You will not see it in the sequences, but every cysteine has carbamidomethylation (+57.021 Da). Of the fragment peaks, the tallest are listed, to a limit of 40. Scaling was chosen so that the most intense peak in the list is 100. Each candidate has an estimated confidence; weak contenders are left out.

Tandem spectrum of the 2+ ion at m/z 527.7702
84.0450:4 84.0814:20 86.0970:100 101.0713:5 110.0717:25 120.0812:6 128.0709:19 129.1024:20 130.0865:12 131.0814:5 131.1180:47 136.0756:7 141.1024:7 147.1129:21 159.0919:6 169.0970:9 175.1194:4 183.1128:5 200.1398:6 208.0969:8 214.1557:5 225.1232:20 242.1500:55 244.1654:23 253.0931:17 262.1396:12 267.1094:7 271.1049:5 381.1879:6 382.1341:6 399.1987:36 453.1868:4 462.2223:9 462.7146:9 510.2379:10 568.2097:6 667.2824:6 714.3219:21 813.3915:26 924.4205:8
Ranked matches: {"LQVWEHDK": "99%"}
Mods: none
Calculated mass: 1053.5243 Da
Precursor error: +1.4 ppm
Bonds covered: 5 of 7
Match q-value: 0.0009
Protein match: TransThyretin-Related family domain (CELE_F17E9.4, O61522)
Location: 49-56
Species: Caenorhabditis elegans
Peak annotations:
- 147.1129: y1
- 262.1396: y2
- 399.1987: y3
- 714.3219: y5
- 813.3915: y6
- 242.1500: b2
- 129.1024: y1-H2O
- 130.0865: y1-NH3
- 381.1879: y3-H2O
- 924.4205: y7-NH3
- 462.2223: y7-H2O++
- 462.7146: y7-NH3++
- 225.1232: b2-NH3
- 214.1557: a2
- 253.0931: int HD
- 267.1094: int EH
- 382.1341: int EHD
- 453.1868: int WEH
- 84.0450: immonium E-H2O
- 84.0814: immonium K-NH3
- 86.0970: immonium L/I
- 101.0713: immonium Q
- 110.0717: immonium H
- 159.0919: immonium W

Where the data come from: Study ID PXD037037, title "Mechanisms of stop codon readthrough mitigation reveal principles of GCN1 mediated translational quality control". Species listed for the study: Caenorhabditis elegans and Homo sapiens. The protein sample was treated with trypsin for digestion. For these measurements the instrument was Q Exactive HF and fragmentation was done by HCD.